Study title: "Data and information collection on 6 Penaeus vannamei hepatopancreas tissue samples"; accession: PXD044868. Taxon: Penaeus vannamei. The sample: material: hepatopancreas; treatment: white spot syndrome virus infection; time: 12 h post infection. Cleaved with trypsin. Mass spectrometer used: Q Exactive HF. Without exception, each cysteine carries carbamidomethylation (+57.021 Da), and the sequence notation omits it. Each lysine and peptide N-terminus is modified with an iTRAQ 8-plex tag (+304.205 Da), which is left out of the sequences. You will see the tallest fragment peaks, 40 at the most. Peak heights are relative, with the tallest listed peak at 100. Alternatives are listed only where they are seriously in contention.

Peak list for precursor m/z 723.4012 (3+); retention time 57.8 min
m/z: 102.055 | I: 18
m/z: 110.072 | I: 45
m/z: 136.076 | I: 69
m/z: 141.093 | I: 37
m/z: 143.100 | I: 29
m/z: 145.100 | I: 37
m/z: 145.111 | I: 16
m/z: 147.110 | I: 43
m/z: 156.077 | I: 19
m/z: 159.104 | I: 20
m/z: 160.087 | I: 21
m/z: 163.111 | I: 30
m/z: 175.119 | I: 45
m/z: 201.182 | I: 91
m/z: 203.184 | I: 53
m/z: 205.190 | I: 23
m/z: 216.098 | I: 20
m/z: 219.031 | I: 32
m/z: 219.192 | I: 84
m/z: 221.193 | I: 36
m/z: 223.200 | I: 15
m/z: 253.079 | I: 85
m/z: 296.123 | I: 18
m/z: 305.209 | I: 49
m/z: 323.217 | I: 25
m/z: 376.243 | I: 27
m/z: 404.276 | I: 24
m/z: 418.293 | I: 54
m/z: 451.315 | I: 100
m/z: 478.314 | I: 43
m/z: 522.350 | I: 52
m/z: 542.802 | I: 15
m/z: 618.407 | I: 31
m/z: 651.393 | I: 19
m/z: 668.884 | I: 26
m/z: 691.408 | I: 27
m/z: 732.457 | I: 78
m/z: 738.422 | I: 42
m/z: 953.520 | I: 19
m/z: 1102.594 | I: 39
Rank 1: LTVNPDTGLSQSEAK
Certainty: confident, 99%
Modifications: only the fixed ones | Molecular formula: C79[13C]14H158N24[15N]2O32 | Calculated monoisotopic mass: 2167.1946 Da | Precursor mass error: -5.9 ppm | Intensity explained: 32% | Backbone bonds with an ion: 9 of 14 | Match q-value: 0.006 | Residues the ladder does not order: T2-V3, P5-G8, S10-Q11
Annotation: y1 451.315; y2 522.350; y3 651.393; y4 738.422; y6 953.520; b1 418.293; b3 618.407; b4 732.457; b8 1102.594; imm. E 102.055; intact tag 305.209